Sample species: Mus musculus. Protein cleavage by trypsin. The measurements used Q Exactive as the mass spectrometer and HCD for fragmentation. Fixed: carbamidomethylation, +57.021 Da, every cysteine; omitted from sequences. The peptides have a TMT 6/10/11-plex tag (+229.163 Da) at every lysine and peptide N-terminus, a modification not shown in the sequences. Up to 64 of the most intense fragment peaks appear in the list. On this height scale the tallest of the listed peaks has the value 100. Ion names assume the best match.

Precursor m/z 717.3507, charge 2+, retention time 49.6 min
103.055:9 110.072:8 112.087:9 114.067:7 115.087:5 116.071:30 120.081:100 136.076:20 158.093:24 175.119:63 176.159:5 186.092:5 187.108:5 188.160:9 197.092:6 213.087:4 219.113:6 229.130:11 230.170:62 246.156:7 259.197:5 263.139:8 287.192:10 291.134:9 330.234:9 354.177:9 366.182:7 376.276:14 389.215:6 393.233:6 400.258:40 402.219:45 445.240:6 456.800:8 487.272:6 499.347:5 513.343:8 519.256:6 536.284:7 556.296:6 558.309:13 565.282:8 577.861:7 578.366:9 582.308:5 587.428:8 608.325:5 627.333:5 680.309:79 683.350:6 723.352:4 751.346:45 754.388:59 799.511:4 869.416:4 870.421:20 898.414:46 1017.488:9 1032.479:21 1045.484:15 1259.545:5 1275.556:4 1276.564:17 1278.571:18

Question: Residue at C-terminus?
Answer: Arginine (R).

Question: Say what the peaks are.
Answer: y1 (175.119); y2 (246.156); y3 (389.215); y4 (536.284); y5 (683.350); y6 (754.388); y7 (869.416); y8 (1032.479); b1 (287.192); b2 (402.219); b3 (565.282); b4 (680.309); b5 (751.346); b6 (898.414); b7 (1045.484); y1-NH3 (158.093); y2-NH3 (229.130); y4-NH3 (519.256); a1 (259.197); a5 (723.352); a6 (870.421); a7 (1017.488); int(AF) (219.113); int(FE[Methyl]-CO) (263.139); int(FE[Methyl]) (291.134); int(AFF) (366.182); immonium R-NH3 (112.087); immonium F (120.081); immonium Y (136.076); intact tag (230.170)

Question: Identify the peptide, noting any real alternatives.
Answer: GDYDAFFE[Methyl]AR, 0.90

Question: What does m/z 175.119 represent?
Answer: m/z 175.119 is due to y1, that is, the last residue (R), charge 1+.

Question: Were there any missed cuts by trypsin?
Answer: None.

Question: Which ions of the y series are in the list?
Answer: y1, y2, y3, y4, y5, y6, y7 and y8.